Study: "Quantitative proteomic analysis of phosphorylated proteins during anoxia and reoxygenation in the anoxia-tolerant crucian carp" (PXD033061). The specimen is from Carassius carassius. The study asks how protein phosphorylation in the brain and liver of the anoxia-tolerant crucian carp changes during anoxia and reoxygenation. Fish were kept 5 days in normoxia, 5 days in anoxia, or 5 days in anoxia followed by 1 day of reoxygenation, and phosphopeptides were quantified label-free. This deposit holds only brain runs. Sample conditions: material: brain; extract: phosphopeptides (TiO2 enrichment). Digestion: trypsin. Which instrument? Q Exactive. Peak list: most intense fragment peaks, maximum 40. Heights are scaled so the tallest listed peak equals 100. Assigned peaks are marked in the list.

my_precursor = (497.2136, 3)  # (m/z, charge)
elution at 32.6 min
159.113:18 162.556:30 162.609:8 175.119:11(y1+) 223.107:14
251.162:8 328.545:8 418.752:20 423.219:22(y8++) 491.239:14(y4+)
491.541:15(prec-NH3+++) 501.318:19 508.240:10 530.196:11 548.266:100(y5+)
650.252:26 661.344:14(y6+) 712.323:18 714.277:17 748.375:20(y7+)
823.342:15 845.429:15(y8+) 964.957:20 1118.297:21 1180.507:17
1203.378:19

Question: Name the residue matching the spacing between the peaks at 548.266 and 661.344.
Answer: The interval measures 113.078 and matches leucine or isoleucine (L/I), residue mass 113.084.

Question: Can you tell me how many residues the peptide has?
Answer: 13 residues.

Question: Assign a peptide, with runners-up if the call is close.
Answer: QS(+79.97)PDHPSLGGMQR
Certainty: near certain, 99%
Competing matches: none in contention

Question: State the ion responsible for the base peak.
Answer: The peak at m/z 548.266 comes from y5+, that is, the last 5 residues (GGMQR), charge 1+.

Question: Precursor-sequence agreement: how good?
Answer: With a calculated m/z of 497.2133, the error comes to +0.6 ppm.

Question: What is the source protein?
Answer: Microtubule-associated protein 1B-like (LOC113049537, A0A6P6K7B5, Carassius auratus), residues 1483 to 1495.

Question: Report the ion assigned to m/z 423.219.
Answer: The m/z 423.219 peak is y8++, meaning the last 8 residues (PSLGGMQR), charge 2+.